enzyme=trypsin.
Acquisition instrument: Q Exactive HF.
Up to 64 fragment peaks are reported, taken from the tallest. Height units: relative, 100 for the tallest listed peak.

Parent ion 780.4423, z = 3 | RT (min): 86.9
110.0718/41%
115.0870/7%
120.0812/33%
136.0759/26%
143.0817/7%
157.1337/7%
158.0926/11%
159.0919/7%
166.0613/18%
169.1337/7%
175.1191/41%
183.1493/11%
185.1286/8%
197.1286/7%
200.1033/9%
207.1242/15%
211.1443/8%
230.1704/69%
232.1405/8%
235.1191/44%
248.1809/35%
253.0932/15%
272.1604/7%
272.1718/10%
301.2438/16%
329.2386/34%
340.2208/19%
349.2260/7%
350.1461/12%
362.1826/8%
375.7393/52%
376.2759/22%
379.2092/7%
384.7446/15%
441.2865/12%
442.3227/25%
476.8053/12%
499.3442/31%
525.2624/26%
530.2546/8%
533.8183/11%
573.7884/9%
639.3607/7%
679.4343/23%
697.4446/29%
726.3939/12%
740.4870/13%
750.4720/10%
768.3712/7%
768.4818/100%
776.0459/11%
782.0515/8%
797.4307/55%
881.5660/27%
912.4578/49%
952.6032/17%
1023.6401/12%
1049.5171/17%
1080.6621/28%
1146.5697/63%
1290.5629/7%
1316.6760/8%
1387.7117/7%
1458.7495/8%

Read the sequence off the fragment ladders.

At charge 3+, a precursor m/z of 780.4423 gives a neutral mass of 2338.305 Da.

Stepping through the y ions from the C-terminus, beginning from water plus a proton (19.018):
y1 175.1191: +156.1013 = R
y2 232.1405: +57.0214 = G
y3 379.2092: +147.0687 = F
y5 639.3607: +260.1515 = possibly F + L/I
y6 726.3939: +87.0332 = S
y7 797.4307: +71.0368 = A
y8 912.4578: +115.0271 = D
y9 1049.5171: +137.0593 = H
y10 1146.5697: +97.0526 = P
y12 1316.6760: +170.1063 = possibly A + V, or G + L/I
y13 1387.7117: +71.0357 = A
y14 1458.7495: +71.0378 = A
What is left from the last y ion to MH+: 880.56 = an unread stretch

b-ion ladder, read starting at the N-terminus, from a single proton (1.007):
b1 329.2386: +328.2313 = V with the terminal +229.16
b2 442.3227: +113.0841 = L/I
b3 499.3442: +57.0215 = G
b5 697.4446: +198.1004 = possibly P + T
b6 768.4818: +71.0372 = A
b7 881.5660: +113.0842 = L/I
b8 952.6032: +71.0372 = A
b9 1023.6401: +71.0369 = A
b10 1080.6621: +57.0220 = G

Joining the ladders at b 1080.6621 and y 1146.5697: 113.09 = L/I

Result: (tmt)-VLG[gap 198.1004]ALAAGLPHDAS[gap 260.1515]FGR, incomplete where a mass is shown. Each L may be isoleucine.

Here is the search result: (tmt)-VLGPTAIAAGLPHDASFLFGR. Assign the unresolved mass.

- PT: calculated 198.100, observed 198.1004
- FL: calculated 260.152, observed 260.1515
Whole peptide: calculated 2338.300 Da, measured 2338.305.

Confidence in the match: 99%
Matched peaks: immonium H = 110.07, internal AA-CO = 115.09, immonium F = 120.08, internal AA = 143.08, internal AI-CO = 157.13, y(1)-NH3 = 158.09, y(1) = 175.12, internal LP-CO = 183.15, internal AI = 185.13, internal AAG = 200.10, internal PH-CO = 207.12, internal LP = 211.14, whole tag = 230.17, y(2) = 232.14, internal PH = 235.12, internal HD = 253.09, a(1) = 301.24, b(1) = 329.24, internal PHD = 350.15, y(3)-NH3 = 362.18, y(3) = 379.21, b(2) = 442.32, b(3) = 499.34, y(9)++ = 525.26, y(10)++ = 573.79, y(5) = 639.36, b(5)-H2O = 679.43, b(5) = 697.44, y(6) = 726.39, a(6) = 740.49, b(6)-H2O = 750.47, b(6) = 768.48, y(7) = 797.43, b(7) = 881.57, y(8) = 912.46, b(8) = 952.60, b(9) = 1023.64, y(9) = 1049.52, b(10) = 1080.66, y(10) = 1146.57, y(12) = 1316.68, y(13) = 1387.71, y(14) = 1458.75